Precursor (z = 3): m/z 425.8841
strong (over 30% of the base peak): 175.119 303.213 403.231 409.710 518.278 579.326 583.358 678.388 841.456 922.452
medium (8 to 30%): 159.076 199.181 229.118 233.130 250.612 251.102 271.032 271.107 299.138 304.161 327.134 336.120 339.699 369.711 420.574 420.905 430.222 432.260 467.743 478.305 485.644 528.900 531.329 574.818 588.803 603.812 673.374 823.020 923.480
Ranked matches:
1. VGDYYVFEKR (prob. 0.99)
PTMs: none | Elemental formula: C60H86N14O17 | Calculated monoisotopic mass: 1274.6295 Da | Precursor mass error: +0.7 ppm | Matched intensity: 37% | Cleavages seen: 6 of 9 | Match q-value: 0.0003 | Measured neutral mass: 1274.630 Da | Residues the ladder does not order: V1-Y4
Marked peaks:
* 175.12 = y1
* 303.21 = y2
* 336.12 = internal-GDY
* 339.70 = y5++
* 432.26 = y3
* 579.33 = y4
* 678.39 = y5
* 841.46 = y6

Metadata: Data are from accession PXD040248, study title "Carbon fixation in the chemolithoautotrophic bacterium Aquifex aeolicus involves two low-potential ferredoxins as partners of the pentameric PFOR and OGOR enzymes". Taxon: Aquifex aeolicus. Sample details: strain: VF5; material: cells; medium: SME mineral medium with H2/CO2 and thiosulfate; time: late exponential phase; extract: soluble fraction. Proteins were subjected to digestion with trypsin. MS2 spectra: HCD, acquired on Q Exactive.